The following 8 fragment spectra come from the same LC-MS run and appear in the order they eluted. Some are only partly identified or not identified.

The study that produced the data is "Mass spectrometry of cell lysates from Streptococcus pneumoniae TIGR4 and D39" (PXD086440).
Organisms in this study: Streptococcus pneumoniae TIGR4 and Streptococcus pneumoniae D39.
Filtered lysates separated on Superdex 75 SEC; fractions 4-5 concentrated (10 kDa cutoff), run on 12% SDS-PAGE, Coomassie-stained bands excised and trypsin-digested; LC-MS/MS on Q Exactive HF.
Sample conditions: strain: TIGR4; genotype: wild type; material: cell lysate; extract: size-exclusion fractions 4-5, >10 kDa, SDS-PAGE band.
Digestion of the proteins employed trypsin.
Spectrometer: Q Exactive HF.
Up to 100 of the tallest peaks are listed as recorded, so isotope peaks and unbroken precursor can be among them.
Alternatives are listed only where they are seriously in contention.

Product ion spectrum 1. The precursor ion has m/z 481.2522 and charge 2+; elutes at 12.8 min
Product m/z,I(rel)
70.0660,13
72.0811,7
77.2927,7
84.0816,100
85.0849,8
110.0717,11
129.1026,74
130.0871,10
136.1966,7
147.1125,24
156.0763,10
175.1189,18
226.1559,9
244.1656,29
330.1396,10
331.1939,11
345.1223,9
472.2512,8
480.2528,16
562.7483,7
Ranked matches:
- KSDNVSSPK, 90%
Explained intensity: 75%
Cleavages seen: 3 of 8
Fragment assignments: 70.07 -> Imm-P, 72.08 -> Imm-V, 84.08 -> Imm-K-NH3, 85.08 -> Imm-K-NH3 M+1, 129.10 -> y1-H2O, 130.09 -> y1-NH3, 147.11 -> y1, 226.16 -> y2-H2O, 244.17 -> y2, 331.19 -> y3, 472.25 -> precursor-H2O²⁺

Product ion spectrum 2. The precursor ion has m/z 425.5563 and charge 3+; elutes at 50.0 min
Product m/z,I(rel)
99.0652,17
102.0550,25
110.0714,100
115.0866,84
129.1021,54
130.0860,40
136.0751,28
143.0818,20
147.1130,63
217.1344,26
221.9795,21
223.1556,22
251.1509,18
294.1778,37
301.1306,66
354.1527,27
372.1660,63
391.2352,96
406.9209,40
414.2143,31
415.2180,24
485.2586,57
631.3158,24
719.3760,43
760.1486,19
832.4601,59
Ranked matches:
- AAYHLAQEPFK, 99%
Explained intensity: 84%
Cleavages seen: 7 of 10
Fragment assignments: 102.06 -> Imm-E, 110.07 -> Imm-H, 115.09 -> a2, 129.10 -> y1-H2O, 130.09 -> y1-NH3, 136.08 -> Imm-Y, 143.08 -> b2, 147.11 -> y1, 223.16 -> HL-CO internal, 251.15 -> HL internal, 294.18 -> y2, 301.13 -> YH internal, 372.17 -> AYH internal, 391.24 -> y3, 414.21 -> YHL internal, 485.26 -> y8²⁺, 631.32 -> y5-NH3, 719.38 -> y6, 832.46 -> y7

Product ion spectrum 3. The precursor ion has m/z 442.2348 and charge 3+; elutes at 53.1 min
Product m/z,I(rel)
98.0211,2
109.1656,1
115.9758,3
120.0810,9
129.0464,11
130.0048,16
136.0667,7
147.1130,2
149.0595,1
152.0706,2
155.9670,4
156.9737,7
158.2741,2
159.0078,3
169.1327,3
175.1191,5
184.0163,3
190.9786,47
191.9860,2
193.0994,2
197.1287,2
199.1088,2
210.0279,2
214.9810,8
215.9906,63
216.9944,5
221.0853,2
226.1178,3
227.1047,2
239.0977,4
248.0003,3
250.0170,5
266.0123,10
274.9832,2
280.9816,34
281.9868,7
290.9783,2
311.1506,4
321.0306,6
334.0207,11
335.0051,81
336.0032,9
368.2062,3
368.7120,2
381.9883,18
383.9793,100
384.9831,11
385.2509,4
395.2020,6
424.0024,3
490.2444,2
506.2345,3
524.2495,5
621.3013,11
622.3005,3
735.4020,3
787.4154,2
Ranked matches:
- LKGYEIPEYGR, 90%
Explained intensity: 7%
Cleavages seen: 4 of 10
Fragment assignments: 175.12 -> y1, 311.15 -> y5²⁺, 395.20 -> y3, 506.23 -> y4-H2O, 524.25 -> y4, 621.30 -> y5, 622.30 -> y5 M+1

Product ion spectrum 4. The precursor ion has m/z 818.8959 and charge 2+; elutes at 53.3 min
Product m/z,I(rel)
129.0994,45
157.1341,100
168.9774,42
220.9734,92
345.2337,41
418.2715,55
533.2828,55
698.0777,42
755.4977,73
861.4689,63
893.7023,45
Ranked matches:
- ALSDNM(+15.99)QTNIDLSAK, 60%
Fragment assignments: 157.13 -> a2, 418.27 -> y4, 533.28 -> y5, 861.47 -> y8

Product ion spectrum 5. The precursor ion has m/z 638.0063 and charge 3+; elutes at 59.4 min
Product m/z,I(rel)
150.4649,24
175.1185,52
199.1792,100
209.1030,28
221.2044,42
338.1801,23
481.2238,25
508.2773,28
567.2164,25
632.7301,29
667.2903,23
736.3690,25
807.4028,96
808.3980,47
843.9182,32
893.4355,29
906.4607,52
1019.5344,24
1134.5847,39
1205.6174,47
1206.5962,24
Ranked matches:
- LIGQGTHADLVANNAVYR, 90%
Explained intensity: 54%
Cleavages seen: 7 of 17
Fragment assignments: 175.12 -> y1, 199.18 -> a2, 209.10 -> HA internal, 338.18 -> y2, 736.37 -> y6, 807.40 -> y7, 893.44 -> b9, 1134.58 -> y10, 1205.62 -> y11

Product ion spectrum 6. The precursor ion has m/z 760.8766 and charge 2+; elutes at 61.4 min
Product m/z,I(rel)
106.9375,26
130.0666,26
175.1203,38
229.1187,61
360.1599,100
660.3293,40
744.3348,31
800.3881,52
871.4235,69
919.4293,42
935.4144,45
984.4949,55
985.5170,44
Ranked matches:
- IDMIIAGM(+15.99)SPTAER, 90%
Explained intensity: 64%
Cleavages seen: 5 of 13
Fragment assignments: 175.12 -> y1, 229.12 -> b2, 360.16 -> b3, 660.33 -> y6, 800.39 -> y8-CH4SO, 871.42 -> y9-CH4SO, 935.41 -> y9

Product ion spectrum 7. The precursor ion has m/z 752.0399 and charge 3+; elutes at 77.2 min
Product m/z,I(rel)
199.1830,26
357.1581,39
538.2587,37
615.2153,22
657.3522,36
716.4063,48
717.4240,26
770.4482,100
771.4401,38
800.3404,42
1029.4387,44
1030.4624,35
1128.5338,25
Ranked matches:
- KLDQTALPMQVTQFDFEDK, 90%
Explained intensity: 62%
Cleavages seen: 6 of 18
Fragment assignments: 357.16 -> PMQ internal, 538.26 -> y4, 657.35 -> b6, 770.45 -> b7, 800.34 -> y6, 1029.44 -> y8, 1128.53 -> y9

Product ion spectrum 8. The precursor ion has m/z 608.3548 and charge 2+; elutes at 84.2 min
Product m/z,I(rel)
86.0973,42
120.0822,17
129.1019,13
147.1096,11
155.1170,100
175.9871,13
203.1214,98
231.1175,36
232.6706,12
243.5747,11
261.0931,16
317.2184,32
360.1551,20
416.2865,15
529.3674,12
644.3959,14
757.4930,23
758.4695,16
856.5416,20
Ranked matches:
- VMEVLDLVGLK, 99%
Explained intensity: 65%
Cleavages seen: 8 of 10
Fragment assignments: 86.10 -> Imm-L/I, 129.10 -> y1-H2O, 147.11 -> y1, 203.12 -> a2, 231.12 -> b2, 317.22 -> y3, 360.16 -> b3, 416.29 -> y4, 529.37 -> y5, 644.40 -> y6, 757.49 -> y7, 856.54 -> y8